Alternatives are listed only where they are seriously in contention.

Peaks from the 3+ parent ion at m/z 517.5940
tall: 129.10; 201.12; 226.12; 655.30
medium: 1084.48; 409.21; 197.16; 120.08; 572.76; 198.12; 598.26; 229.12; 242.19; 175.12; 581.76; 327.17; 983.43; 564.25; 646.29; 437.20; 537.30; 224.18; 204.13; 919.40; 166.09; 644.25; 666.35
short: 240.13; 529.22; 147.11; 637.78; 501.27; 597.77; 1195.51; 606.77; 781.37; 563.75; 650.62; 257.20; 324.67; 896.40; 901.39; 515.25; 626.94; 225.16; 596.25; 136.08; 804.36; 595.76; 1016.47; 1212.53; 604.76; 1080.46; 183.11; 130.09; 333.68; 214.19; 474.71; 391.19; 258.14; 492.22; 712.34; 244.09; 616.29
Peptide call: KLPQTSDDEKKDF, 99%
Mods: none
Formula: C67H107N17O25
Calculated monoisotopic mass: 1549.7624 Da
Bonds covered: 10 of 12
Organism: Homo sapiens
Precursor neutral mass: 1549.760 Da
Stretches of unproven order: K1-L2, K11-D12
Peaks accounted for: 655.30 [y11++]; 1084.48 [y9]; 409.21 [y3]; 120.08 [F immonium]; 598.26 [y10-NH3++]; 242.19 [b2]; 327.17 [int(PQT)]; 983.43 [y8]; 646.29 [y11-H2O++]; 437.20 [y11+++]; 537.30 [y4]; 224.18 [b2-H2O]; 166.09 [y1]; 644.25 [int(PQTSDD)]; 666.35 [y5]; 529.22 [int(PQTSD)]; 501.27 [int(DEKK)]; 597.77 [y10-H2O++]; 1195.51 [y10-NH3]; 606.77 [y10++]; 781.37 [y6]; 324.67 [y5-H2O++]; 896.40 [y7]; 225.16 [b2-NH3]; 1212.53 [y10]; 333.68 [y5++]; 214.19 [a2]; 391.19 [y6++]; 492.22 [y8++]

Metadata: The sample was taken from Homo sapiens. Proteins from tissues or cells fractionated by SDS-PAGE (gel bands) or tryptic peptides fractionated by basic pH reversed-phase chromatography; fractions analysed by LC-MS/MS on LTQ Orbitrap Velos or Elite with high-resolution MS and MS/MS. Sample conditions: clinical group: histologically normal; time: fetal; material: gut; extract: basic reversed-phase peptide fractionation; method: basic reversed-phase fractionation, LTQ Orbitrap Elite; fraction: 11. MS2 fragmentation method: HCD.